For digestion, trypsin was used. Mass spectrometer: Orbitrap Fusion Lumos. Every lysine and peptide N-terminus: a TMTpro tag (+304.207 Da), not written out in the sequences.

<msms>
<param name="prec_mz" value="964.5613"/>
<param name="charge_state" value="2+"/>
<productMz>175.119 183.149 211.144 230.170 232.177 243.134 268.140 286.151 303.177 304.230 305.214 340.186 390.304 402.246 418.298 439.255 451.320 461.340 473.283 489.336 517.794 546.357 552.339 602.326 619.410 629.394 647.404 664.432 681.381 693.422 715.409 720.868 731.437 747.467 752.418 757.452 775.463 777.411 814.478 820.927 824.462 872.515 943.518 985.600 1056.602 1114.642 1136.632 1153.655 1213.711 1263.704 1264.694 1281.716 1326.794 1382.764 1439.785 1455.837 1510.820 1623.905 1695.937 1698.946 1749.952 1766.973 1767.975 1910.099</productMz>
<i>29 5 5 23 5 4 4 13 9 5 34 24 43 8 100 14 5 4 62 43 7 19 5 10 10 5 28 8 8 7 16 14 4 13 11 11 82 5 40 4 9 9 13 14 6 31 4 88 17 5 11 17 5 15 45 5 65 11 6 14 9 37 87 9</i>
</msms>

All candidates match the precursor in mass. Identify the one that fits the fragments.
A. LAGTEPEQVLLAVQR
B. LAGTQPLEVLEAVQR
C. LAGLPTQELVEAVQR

B
b and y ion matches: 13 for A, 25 for B and 17 for C.

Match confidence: near certain
Fragment assignments:
175.12 → y1
183.15 → int(PL-CO)
211.14 → int(PL)
243.13 → int(LE)
286.15 → y2-NH3
303.18 → y2
305.21 → intact tag
340.19 → int(PLE)
390.30 → a1
402.25 → y3
418.30 → b1
439.26 → int(PLEV)
461.34 → a2
473.28 → y4
489.34 → b2
546.36 → b3
552.34 → int(PLEVL)
602.33 → y5
619.41 → a4
629.39 → b4-H2O
647.40 → b4
681.38 → int(PLEVLE)
715.41 → y6
747.47 → a5
757.45 → b5-H2O
775.46 → b5
814.48 → y7
872.52 → b6
943.52 → y8
985.60 → b7
1056.60 → y9
1114.64 → b8
1136.63 → y10-NH3
1153.66 → y10
1213.71 → b9
1263.70 → y11-H2O
1264.69 → y11-NH3
1281.72 → y11
1326.79 → b10
1382.76 → y12
1439.79 → y13
1455.84 → b11
1510.82 → y14